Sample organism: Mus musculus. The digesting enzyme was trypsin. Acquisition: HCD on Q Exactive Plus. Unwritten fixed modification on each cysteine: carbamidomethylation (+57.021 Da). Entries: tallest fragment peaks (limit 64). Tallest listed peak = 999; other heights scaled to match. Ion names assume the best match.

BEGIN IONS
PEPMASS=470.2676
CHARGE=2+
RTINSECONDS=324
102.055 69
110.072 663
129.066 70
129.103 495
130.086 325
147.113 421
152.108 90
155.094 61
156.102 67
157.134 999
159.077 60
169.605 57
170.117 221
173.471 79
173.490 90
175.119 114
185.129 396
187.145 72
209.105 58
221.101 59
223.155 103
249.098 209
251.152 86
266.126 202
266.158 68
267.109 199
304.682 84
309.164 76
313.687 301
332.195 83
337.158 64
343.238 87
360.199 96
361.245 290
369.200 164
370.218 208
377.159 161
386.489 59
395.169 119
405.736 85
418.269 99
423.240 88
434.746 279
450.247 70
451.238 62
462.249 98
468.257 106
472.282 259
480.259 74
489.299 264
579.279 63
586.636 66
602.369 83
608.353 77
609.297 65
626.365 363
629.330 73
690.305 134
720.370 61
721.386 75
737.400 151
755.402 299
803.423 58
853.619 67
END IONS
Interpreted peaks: 157.134 = a2, 110.072 = imm(H), 129.103 = y1-H2O, 147.113 = y1, 185.129 = b2, 626.365 = y4, 130.086 = y1-NH3, 313.687 = y4^2, 755.402 = y5, 361.245 = y2, 434.746 = y6^2, 489.299 = y3, 472.282 = y3-NH3, 249.098 = internal-EH-H2O, 266.126 = internal-HQ, 267.109 = internal-EH, 369.200 = y5-H2O^2, 377.159 = internal-EHQ-H2O, 737.400 = y5-H2O, 395.169 = internal-EHQ, 423.240 = a4, 343.238 = y2-H2O, 608.353 = y4-H2O, 480.259 = internal-HQK(+86.04), 102.055 = imm(E), 609.297 = internal-EHQK(+86.04), 579.279 = b5, 451.238 = b4
Best match: ALEHQK(+86.04)K (probable, 90%)
PTMs: hydroxyisobutyrylation on K6 | Molecular formula: C41H70N12O13 | Calculated monoisotopic mass: 938.5185 Da | Bonds covered: 6 of 6 | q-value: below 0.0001 | Protein: Programmed cell death protein 10 (Pdcd10, Q8VE70) | Residues: 159-165 | Species: Mus musculus | Measured neutral mass: 938.521 Da | Residues whose order the peaks leave open: none